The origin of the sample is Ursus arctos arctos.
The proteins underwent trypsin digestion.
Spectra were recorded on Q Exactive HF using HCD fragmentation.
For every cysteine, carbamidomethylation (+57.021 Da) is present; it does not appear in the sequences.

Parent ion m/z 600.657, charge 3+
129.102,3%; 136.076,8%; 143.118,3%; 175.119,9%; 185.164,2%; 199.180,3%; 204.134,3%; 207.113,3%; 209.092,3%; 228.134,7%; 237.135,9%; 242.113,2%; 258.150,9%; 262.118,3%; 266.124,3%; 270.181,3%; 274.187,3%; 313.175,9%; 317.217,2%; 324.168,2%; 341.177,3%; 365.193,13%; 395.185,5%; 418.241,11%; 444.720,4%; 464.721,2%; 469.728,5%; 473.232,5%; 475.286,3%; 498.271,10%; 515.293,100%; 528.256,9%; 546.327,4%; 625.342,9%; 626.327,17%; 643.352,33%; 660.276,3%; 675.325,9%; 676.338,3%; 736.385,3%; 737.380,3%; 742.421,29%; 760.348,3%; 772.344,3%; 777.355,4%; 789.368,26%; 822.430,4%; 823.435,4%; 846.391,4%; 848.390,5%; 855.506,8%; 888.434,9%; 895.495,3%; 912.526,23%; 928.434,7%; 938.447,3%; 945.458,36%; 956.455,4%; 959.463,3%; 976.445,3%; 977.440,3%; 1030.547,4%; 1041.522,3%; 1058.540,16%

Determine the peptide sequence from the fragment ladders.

Precursor at m/z 600.657 and 3+, hence neutral mass 1798.949 Da.

y ions, from the C-terminus, starting at water plus a proton (19.018):
y1 175.119: +156.101 = R
y2 274.187: +99.068 = V
y4 418.241: +144.054 = tentatively G + S, order unknown
y5 515.293: +97.052 = P
y6 643.352: +128.059 = Q
y7 742.421: +99.069 = V
y8 855.506: +113.085 = L/I
y9 912.526: +57.020 = G
From the end of the y ladder to the whole peptide (MH+): 887.43 = an unread stretch

b series read N-terminus first; origin at a proton (1.007):
b2 237.135: +236.128 = tentatively H + V, order unknown
b3 365.193: +128.058 = Q
b4 528.256: +163.063 = Y
b5 675.325: +147.069 = F
b6 789.368: +114.043 = N
b7 888.434: +99.066 = V
b8 945.458: +57.024 = G
b9 1058.540: +113.082 = L/I

Reading, N- to C-terminus: [236.128 Da]QYFNVGLVQP[144.054 Da]VR (unresolved stretches are given as masses). L stands for leucine or isoleucine, which have the same mass.

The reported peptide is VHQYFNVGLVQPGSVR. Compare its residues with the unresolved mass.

236.128: VH, 236.127 by calculation
144.054: GS, 144.053 by calculation
Peptide mass: 1798.948 Da (calculated).

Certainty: confident, 99%
Assignments: 175.12 (y1) | 274.19 (y2) | 418.24 (y4) | 515.29 (y5) | 258.15 (y5^2) | 643.35 (y6) | 742.42 (y7) | 855.51 (y8) | 912.53 (y9) | 237.14 (b2) | 365.19 (b3) | 528.26 (b4) | 675.33 (b5) | 789.37 (b6) | 395.19 (b6^2) | 888.43 (b7) | 444.72 (b7^2) | 945.46 (b8) | 473.23 (b8^2) | 1058.54 (b9) | 498.27 (y5-NH3) | 625.34 (y6-H2O) | 626.33 (y6-NH3) | 313.18 (y6-H2O^2) | 895.50 (y9-NH3) | 772.34 (b6-NH3) | 928.43 (b8-NH3) | 464.72 (b8-NH3^2) | 1041.52 (b9-NH3) | 1030.55 (a9) | 228.13 (int. VQ) | 242.11 (int. PGS) | 262.12 (int. FN) | 266.12 (int. HQ) | 270.18 (int. VGL) | 136.08 (imm. Y)
Likely also present: EGGRDYVAQFEASALGK (3+), giving 204.13 (y2) | 317.22 (y3) | 475.29 (y5) | 546.33 (y6) | 777.36 (b7) | 822.43 (y8) | 848.39 (b8) | 976.45 (b9)